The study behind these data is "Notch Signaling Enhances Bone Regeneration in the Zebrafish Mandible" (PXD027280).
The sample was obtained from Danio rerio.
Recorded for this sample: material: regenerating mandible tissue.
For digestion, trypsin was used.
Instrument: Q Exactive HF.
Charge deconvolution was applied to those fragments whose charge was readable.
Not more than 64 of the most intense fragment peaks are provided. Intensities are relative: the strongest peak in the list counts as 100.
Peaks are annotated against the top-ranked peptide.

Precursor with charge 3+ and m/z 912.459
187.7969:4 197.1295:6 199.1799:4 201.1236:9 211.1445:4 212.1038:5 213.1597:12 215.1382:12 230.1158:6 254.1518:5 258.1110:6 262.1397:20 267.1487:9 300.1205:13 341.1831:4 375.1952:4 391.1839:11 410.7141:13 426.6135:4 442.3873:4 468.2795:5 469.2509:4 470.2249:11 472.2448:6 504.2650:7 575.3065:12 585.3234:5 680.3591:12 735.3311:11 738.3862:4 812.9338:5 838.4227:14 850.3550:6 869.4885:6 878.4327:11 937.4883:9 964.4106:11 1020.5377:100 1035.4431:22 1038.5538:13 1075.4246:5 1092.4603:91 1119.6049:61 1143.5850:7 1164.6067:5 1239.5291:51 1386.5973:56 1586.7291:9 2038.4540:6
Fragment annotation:
1092.4603: y10
1386.5973: y12
1239.5291: y11
1035.4431: y9
262.1397: y2
575.3065: y5
213.1597: b2
391.1839: y3
470.2249: internal-PVSDA
964.4106: y8
735.3311: y6
1586.7291: y14
201.1236: internal-IS
504.2650: y4
197.1295: internal-VP
850.3550: y7
1075.4246: y10-NH3
468.2795: internal-PISAV
211.1445: internal-PI
Candidates, best first:
1) IVPVSDAPISAVTVFFGANDC[Carbamidomethyl]ALEDK (prob. 99%)
Molecular formula: C122H191N29O40S
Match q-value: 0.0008
Protein match: Isoamyl acetate-hydrolyzing esterase 1 homolog (iah1, Q503L4)
Location: 63-88
Measured neutral mass: 2734.355 Da